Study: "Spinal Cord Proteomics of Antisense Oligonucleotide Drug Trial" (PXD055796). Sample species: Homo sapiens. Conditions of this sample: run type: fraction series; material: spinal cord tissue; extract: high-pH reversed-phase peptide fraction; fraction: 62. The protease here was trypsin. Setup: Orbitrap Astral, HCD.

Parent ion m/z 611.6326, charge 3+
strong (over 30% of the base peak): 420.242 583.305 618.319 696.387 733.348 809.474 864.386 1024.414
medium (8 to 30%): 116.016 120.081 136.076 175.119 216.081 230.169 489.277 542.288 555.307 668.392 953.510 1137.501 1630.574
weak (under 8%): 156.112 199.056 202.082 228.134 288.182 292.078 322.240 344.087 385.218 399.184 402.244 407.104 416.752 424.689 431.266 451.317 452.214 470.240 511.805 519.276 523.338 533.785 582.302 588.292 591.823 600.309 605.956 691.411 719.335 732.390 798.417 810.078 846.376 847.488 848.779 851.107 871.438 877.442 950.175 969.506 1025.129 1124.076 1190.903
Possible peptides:
  [TMTpro]-DYILC[Carbamidomethyl]MDESNLR	99%
Modified residues: a TMTpro tag on the N-terminus and carbamidomethylation on C5; Calculated monoisotopic mass: 1831.8769 Da; Error: -0.5 ppm; Matched intensity: 71%; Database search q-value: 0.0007; Protein match: Low molecular weight phosphotyrosine protein phosphatase (ACP1, P24666); Protein positions: 87-98; Organism: Homo sapiens; Precursor neutral mass: 1831.876 Da
Assigned peaks: 696.39 (b3), 583.31 (b2), 864.39 (y7), 733.35 (y6), 809.47 (b4), 1024.41 (y8), 618.32 (y5), 420.24 (b1), 668.39 (a3), 175.12 (y1), 555.31 (a2), 489.28 (y4), 1137.50 (y9), 136.08 (imm(Y)), 202.08 (int(SN)), 407.10 (int(C[Carbamidomethyl]MD)), 385.22 (y3-NH3), 292.08 (int(C[Carbamidomethyl]M)), 846.38 (y7-H2O), 402.24 (y3), 600.31 (y5-H2O), 605.96 (parent-NH3^3), 969.51 (b5), 228.13 (int(NL))